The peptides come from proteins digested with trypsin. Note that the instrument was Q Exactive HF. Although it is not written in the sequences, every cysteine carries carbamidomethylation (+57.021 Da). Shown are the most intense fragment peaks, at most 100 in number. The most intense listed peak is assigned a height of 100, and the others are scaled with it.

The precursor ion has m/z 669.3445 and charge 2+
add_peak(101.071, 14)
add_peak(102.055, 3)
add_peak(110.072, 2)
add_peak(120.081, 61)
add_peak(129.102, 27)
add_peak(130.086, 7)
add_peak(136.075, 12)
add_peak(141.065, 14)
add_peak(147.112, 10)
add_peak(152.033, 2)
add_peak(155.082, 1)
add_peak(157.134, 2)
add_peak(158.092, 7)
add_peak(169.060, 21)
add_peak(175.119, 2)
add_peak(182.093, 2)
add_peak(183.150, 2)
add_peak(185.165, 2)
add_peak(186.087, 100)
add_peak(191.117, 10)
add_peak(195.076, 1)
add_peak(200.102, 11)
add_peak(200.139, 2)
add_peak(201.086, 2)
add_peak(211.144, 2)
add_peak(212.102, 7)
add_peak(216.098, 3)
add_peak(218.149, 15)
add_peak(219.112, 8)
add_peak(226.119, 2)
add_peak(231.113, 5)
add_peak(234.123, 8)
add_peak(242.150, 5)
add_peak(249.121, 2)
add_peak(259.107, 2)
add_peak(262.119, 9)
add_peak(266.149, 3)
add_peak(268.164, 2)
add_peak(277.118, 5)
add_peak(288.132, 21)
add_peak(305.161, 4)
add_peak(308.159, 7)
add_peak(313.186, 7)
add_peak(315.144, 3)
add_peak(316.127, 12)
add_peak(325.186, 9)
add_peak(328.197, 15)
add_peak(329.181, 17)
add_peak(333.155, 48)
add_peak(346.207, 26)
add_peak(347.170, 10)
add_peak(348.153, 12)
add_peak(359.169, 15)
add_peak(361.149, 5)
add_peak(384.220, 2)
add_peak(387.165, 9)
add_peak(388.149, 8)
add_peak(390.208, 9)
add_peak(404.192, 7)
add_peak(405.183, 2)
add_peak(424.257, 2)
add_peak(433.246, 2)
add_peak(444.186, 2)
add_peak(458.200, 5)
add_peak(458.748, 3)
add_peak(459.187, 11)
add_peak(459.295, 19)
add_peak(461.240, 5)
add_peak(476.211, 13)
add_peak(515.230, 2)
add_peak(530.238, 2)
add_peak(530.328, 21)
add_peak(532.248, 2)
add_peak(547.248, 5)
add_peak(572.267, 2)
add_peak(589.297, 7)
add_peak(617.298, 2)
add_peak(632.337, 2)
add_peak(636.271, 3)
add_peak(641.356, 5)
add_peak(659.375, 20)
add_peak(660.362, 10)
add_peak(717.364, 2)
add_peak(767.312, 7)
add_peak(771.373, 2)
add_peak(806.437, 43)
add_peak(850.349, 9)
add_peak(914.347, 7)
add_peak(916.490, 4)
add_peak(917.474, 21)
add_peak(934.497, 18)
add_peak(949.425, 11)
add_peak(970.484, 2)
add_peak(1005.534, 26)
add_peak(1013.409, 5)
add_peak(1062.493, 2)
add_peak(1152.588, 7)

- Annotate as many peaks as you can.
  186.087: b2+
120.081: F immonium
333.155: b3+
806.437: y7+
129.102: y1-H2O+
1005.534: y9+
346.207: y3+
169.060: b2-NH3+
530.328: y5+
917.474: y8-NH3+
659.375: y6+
459.295: y4+
934.497: y8+
329.181: y3-NH3+
328.197: y3-H2O+
218.149: y2+
101.071: Q immonium
476.211: int. AQFE
348.153: int. FEA
316.127: b3-NH3+
200.102: int. AQ
147.112: y1+
191.117: int. FA-CO
347.170: int. FAQ
262.119: int. NF
387.165: b4-NH3+
219.112: int. FA
234.123: int. NF-CO
313.186: int. AIQ
404.192: b4+
130.086: y1-NH3+
158.092: a2+
242.150: int. IQ
277.118: int. FE
461.240: int. FEAI
641.356: y6-H2O+
916.490: y8-H2O+
305.161: a3+
315.144: b3-H2O+
458.748: y8-H2O++
102.055: E immonium
259.107: int. FE-H2O
201.086: int. EA
532.248: b5+
384.220: int. AIQA
200.139: y2-H2O+
249.121: int. FE-CO

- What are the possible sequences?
  1. ANFAQFEAIQAK - near certain, 99%